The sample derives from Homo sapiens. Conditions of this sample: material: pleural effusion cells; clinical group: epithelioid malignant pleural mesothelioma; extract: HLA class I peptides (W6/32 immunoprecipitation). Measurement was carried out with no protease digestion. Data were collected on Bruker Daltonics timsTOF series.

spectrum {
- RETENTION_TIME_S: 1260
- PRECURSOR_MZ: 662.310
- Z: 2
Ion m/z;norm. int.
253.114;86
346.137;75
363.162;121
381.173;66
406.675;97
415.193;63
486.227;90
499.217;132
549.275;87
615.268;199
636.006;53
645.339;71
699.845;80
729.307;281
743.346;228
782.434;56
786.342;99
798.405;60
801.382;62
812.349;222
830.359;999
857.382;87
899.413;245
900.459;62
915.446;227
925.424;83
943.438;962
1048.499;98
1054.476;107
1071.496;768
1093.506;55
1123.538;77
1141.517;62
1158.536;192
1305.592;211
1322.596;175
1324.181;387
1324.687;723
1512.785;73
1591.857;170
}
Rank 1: REEAENTLQSF
Confidence in the match: 99%
Molecular formula: C55H86N16O22 | Matched intensity: 58% | Bond coverage: 8 of 10 | Protein: Vimentin (VIM, P08670) | Protein positions: 196-206 | Protein's organism: Homo sapiens | Order not shown by the fragments: R1-E3
Matched peaks:
y2 253.11
y3 381.17
b3 415.19
b4 486.23
b5 615.27
b6 729.31
b7 830.36
b8 943.44
b9 1071.50
b10 1158.54
y3-H2O 363.16
b7-H2O 812.35
b7-H2O^2+ 406.68
b8-H2O 925.42
b9-NH3 1054.48
b10-NH3 1141.52
a8 915.45